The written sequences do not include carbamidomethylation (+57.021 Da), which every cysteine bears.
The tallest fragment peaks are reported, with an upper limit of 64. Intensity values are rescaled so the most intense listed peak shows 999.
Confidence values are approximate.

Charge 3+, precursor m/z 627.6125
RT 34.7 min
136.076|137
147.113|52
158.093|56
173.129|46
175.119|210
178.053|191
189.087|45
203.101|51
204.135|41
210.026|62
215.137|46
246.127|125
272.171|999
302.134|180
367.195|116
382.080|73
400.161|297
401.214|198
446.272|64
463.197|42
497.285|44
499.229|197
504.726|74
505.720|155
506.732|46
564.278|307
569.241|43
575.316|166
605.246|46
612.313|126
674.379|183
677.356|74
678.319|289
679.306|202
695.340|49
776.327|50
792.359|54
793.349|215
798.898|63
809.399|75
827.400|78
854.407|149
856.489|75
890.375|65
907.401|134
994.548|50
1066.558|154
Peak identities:
- y1 +R, 175.119
- y2 +P, 272.171
- y3 +E, 401.214
- y4 +Y, 564.278
- y5 +N[Deamidated], 679.306
- y6 +N, 793.349
- b3 +FDH, 400.161
- b4 +V, 499.229
- b5 +I, 612.313
- b7 +TN, 827.400
- y1-NH3, 158.093
- y6-NH3, 776.327
- b7-H2O, 809.399
- internal IT, 215.137
- imm(Y), 136.076
Proposed peptide: FDHVITNM[Oxidation]NNN[Deamidated]YEPR (45%); FDHVITNM[Oxidation]NN[Deamidated]NYEPR (35%); FDHVITNM[Oxidation]N[Deamidated]NNYEPR (10%)
Same sequence; the site is what is uncertain.
Protein match: Complement C1q subcomponent subunit B (C1QB, P02746) | Residues: 142-156 | Protein's organism: Homo sapiens

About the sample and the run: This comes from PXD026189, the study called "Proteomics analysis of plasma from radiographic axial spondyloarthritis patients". Organism of origin: Homo sapiens. Sample details: material: depleted plasma; treatment: adalimumab; clinical group: axial spondyloarthritis, responder. The enzyme used for digestion was trypsin. Spectra were acquired on Q Exactive HF.